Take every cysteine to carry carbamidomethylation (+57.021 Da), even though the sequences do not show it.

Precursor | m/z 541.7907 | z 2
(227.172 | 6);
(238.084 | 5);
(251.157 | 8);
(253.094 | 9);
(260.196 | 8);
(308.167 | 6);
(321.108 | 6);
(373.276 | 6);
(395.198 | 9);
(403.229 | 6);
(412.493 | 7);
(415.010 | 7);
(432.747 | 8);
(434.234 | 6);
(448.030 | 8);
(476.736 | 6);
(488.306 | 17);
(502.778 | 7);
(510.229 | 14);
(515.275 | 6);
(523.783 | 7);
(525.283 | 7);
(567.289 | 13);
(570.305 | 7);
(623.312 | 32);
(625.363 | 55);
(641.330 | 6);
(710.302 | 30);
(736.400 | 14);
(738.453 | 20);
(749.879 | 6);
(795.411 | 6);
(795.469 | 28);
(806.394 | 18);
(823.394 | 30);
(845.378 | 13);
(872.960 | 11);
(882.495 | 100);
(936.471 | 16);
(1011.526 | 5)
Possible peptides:
#1 AESGLHDILK (prob. 0.99)
PTMs: none; Calculated mass: 1081.5768 Da; Precursor mass error: -9.2 ppm; Bond coverage: 9 of 9; Precursor neutral mass: 1081.567 Da
Peaks accounted for:
(227.172 | 6) (int(IL));
(238.084 | 5) (unknown);
(251.157 | 8) (unknown);
(253.094 | 9) (int(HD));
(260.196 | 8) (y2);
(308.167 | 6) (unknown);
(321.108 | 6) (unknown);
(373.276 | 6) (y3);
(395.198 | 9) (unknown);
(403.229 | 6) (unknown);
(412.493 | 7) (unknown);
(415.010 | 7) (unknown);
(432.747 | 8) (y8-H2O²⁺);
(434.234 | 6) (unknown);
(448.030 | 8) (unknown);
(476.736 | 6) (unknown);
(488.306 | 17) (y4);
(502.778 | 7) (unknown);
(510.229 | 14) (unknown);
(515.275 | 6) (unknown);
(523.783 | 7) (unknown);
(525.283 | 7) (unknown);
(567.289 | 13) (unknown);
(570.305 | 7) (unknown);
(623.312 | 32) (unknown);
(625.363 | 55) (y5);
(641.330 | 6) (unknown);
(710.302 | 30) (b7);
(736.400 | 14) (unknown);
(738.453 | 20) (y6);
(749.879 | 6) (unknown);
(795.411 | 6) (unknown);
(795.469 | 28) (y7);
(806.394 | 18) (unknown);
(823.394 | 30) (b8);
(845.378 | 13) (unknown);
(872.960 | 11) (unknown);
(882.495 | 100) (y8);
(936.471 | 16) (b9);
(1011.526 | 5) (y9)

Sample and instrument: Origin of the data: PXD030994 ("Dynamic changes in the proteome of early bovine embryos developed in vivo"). This sample is of Bos taurus origin. Enzyme: trypsin. The mass spectrometer was timsTOF Pro.